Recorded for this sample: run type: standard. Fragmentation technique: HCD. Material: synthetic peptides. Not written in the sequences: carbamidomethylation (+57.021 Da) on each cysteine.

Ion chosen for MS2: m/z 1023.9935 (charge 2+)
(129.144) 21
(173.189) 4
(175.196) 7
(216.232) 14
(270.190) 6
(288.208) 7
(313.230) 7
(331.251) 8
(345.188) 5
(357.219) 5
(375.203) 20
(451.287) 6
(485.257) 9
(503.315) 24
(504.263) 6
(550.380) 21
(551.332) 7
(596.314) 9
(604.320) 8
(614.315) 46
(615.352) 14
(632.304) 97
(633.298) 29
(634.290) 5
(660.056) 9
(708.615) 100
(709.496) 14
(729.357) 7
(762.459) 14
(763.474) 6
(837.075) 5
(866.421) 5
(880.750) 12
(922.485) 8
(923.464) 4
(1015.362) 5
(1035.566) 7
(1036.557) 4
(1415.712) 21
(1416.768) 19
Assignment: ATDSKEPPGELCPDVLYR, probability 60%
Observed mass: 2045.972 Da
Ions assigned:
(129.144) 21 [?]
(173.189) 4 [?]
(175.196) 7 [?]
(216.232) 14 [?]
(270.190) 6 [?]
(288.208) 7 [?]
(313.230) 7 [?]
(331.251) 8 [?]
(345.188) 5 [?]
(357.219) 5 [?]
(375.203) 20 [?]
(451.287) 6 [?]
(485.257) 9 [?]
(503.315) 24 [?]
(504.263) 6 [?]
(550.380) 21 [?]
(551.332) 7 [?]
(596.314) 9 [?]
(604.320) 8 [?]
(614.315) 46 [?]
(615.352) 14 [?]
(632.304) 97 [?]
(633.298) 29 [?]
(634.290) 5 [b12-H2O^2+]
(660.056) 9 [?]
(708.615) 100 [?]
(709.496) 14 [?]
(729.357) 7 [?]
(762.459) 14 [?]
(763.474) 6 [?]
(837.075) 5 [?]
(866.421) 5 [?]
(880.750) 12 [?]
(922.485) 8 [?]
(923.464) 4 [?]
(1015.362) 5 [?]
(1035.566) 7 [?]
(1036.557) 4 [?]
(1415.712) 21 [y12]
(1416.768) 19 [?]